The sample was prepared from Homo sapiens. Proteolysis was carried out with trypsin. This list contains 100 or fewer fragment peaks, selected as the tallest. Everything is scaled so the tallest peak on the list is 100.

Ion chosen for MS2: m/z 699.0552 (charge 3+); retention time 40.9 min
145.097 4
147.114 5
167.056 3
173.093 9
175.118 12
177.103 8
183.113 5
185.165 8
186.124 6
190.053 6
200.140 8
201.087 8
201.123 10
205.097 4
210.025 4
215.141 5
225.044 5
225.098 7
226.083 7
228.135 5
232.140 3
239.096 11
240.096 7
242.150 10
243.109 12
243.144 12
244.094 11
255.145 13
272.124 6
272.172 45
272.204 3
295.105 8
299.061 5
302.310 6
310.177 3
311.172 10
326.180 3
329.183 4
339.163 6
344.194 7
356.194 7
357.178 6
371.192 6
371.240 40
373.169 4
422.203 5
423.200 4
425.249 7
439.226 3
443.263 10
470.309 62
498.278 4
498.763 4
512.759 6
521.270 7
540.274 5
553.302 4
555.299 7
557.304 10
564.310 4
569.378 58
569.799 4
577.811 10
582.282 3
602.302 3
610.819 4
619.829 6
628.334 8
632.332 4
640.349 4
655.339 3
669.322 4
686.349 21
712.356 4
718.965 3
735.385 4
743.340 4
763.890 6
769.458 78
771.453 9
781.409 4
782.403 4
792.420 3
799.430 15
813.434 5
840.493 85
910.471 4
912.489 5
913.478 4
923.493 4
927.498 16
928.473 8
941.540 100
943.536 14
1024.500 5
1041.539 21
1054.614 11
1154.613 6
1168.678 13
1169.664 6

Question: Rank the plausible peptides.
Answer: GGKTVNELQNLTAAEVVVPR
Assignment confidence: 99%

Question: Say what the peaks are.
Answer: 145.097 [internal TA-28], 173.093 [internal TA], 175.118 [y1], 183.113 [internal TV-18], 186.124 [y3(2+)], 200.140 [internal NL-28], 201.087 [internal AE], 201.123 [internal TV], 215.141 [internal LT], 226.083 [internal NE-18], 228.135 [internal NL], 242.150 [internal LQ], 243.109 [internal QN], 243.144 [b3], 244.094 [internal NE], 255.145 [y2-17], 272.124 [internal AAE], 272.172 [y2], 311.172 [internal NLT-18], 326.180 [b4-18], 329.183 [internal NLT], 344.194 [b4], 356.194 [internal LQN], 357.178 [internal NEL], 371.192 [internal ELQ], 371.240 [y3], 373.169 [internal TAAE], 425.249 [b5-18], 443.263 [b5], 470.309 [y4], 512.759 [b10-17(2+)], 521.270 [b10(2+)], 540.274 [b6-17], 557.304 [b6], 569.378 [y5], 577.811 [b11(2+)], 619.829 [b12-17(2+)], 628.334 [b12(2+)], 640.349 [y12-17(2+)], 655.339 [b13-17(2+)], 669.322 [b7-17], 686.349 [b7], 763.890 [b15(2+)], 769.458 [y7], 781.409 [b8-18], 782.403 [b8-17], 799.430 [b8], 813.434 [b16(2+)], 840.493 [y8], 910.471 [b9-17], 912.489 [b18(2+)], 927.498 [b9], 941.540 [y9], 1024.500 [b10-17], 1041.539 [b10], 1054.614 [y10], 1154.613 [b11], 1168.678 [y11]

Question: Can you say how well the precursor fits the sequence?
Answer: Calculated m/z 699.0550 implies an error of +0.2 ppm.

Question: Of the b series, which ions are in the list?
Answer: b3, b4, b5, b6, b7, b8, b9, b10, b11, b12, b15, b16 and b18.